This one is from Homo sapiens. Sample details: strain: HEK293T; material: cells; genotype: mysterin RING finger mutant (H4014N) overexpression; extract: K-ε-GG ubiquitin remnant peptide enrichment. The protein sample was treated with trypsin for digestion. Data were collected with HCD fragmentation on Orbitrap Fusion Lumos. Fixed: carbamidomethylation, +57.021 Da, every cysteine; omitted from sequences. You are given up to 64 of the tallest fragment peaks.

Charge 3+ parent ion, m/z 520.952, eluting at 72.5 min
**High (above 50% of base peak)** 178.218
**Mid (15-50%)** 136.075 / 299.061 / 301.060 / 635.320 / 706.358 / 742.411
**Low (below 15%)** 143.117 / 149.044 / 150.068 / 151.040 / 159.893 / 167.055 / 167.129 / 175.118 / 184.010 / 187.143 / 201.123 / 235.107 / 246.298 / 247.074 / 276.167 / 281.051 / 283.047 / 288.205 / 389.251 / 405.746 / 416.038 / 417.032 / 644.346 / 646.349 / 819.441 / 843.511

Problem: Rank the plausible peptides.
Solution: VTK[GG]ALDLADMITR (very high, 99%)

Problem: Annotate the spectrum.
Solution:
- 175.118: y(1)
- 201.123: b(2)
- 276.167: y(2)
- 389.251: y(3)
- 635.320: y(5)
- 706.358: y(6)
- 742.411: b(6)
- 819.441: y(7)

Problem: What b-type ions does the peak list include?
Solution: b2 and b6.

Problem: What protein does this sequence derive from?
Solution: DNA ligase 3 (LIG3, P49916), residues 636 to 648.

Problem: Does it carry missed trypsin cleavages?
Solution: None present.

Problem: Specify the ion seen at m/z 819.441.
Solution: The signal at m/z 819.441 is annotated y(7): the last 7 residues (LADMITR), charge 1+.